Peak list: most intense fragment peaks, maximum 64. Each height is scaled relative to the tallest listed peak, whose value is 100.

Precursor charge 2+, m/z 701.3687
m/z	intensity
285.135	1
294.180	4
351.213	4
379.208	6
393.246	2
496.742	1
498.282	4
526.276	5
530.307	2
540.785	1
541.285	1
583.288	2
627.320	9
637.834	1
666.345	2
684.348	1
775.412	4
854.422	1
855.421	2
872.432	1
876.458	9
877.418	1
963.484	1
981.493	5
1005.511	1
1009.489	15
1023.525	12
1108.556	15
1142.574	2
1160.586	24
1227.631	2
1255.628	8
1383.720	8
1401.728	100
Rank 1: AGIHFTGSTHVFK
Match probability: 99%
Elemental formula: C65H96N18O17
Mass error: +2.0 ppm
Share of listed intensity explained: 93%
Backbone bonds with an ion: 9 of 12
Protein: L-glutamate gamma-semialdehyde dehydrogenase (SAMN05444388_101152, A0A1M5FX64)
Position in protein: 259-271
Cleavage: one end was not made by the enzyme
Residues whose order the peaks leave open: A1-I3, S8-T9
Peak assignments:
285.135	1	internal HF
294.180	4	y2
351.213	4	a4
379.208	6	b4
393.246	2	y3
496.742	1	?
498.282	4	a5
526.276	5	b5
530.307	2	y4
540.785	1	?
541.285	1	?
583.288	2	?
627.320	9	b6
637.834	1	?
666.345	2	b7-H2O
684.348	1	b7
775.412	4	y7
854.422	1	b9-H2O
855.421	2	?
872.432	1	b9
876.458	9	y8
877.418	1	?
963.484	1	?
981.493	5	a10
1005.511	1	y9-H2O
1009.489	15	b10
1023.525	12	y9
1108.556	15	b11
1142.574	2	y10-H2O
1160.586	24	y10
1227.631	2	a12
1255.628	8	b12
1383.720	8	?
1401.728	100	prec

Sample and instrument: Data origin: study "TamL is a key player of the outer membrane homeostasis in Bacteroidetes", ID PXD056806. The sample originates from Flavobacterium johnsoniae. Conditions of this sample: medium: CYE medium. Protein digestion was performed with trypsin. The mass spectrometer used for acquisition was timsTOF Pro.